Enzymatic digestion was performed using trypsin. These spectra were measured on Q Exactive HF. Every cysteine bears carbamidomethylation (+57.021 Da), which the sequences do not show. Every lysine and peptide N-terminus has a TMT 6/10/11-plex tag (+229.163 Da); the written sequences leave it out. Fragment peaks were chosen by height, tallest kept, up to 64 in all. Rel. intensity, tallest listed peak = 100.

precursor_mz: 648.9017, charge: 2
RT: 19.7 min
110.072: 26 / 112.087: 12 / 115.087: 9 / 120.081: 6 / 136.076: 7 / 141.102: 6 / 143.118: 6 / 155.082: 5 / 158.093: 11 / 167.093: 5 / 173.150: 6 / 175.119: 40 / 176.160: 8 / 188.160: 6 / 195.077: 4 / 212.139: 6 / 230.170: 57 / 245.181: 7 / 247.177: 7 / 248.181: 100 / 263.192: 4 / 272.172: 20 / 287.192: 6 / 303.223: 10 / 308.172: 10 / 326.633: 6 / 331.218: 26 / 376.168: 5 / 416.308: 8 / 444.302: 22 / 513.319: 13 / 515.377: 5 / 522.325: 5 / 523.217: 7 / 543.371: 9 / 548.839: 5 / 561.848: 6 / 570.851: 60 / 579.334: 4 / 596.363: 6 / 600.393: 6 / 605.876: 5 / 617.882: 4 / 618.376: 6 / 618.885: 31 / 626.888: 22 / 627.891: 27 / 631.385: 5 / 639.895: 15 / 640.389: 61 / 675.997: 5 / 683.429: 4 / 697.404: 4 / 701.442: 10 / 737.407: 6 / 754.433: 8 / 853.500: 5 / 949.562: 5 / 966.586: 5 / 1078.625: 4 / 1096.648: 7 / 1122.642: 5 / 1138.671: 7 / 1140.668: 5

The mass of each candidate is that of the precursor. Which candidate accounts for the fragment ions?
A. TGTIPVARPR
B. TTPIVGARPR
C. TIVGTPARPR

TIVGTPARPR (C).

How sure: secure, 99%
Peak assignments: 112.087: immonium R-NH3, 158.093: y1-NH3, 175.119: y1, 230.170: cleaved tag, 272.172: y2, 303.223: a1, 331.218: b1, 416.308: a2, 444.302: b2, 513.319: b8 2+, 515.377: a3, 543.371: b3, 561.848: b9 2+, 579.334: y5-NH3, 596.363: y5, 600.393: b4, 639.895: parent-H2O 2+, 640.389: parent-NH3 2+, 683.429: b5-H2O, 697.404: y6, 701.442: b5, 737.407: y7-NH3, 754.433: y7, 853.500: y8, 949.562: y9-NH3, 966.586: y9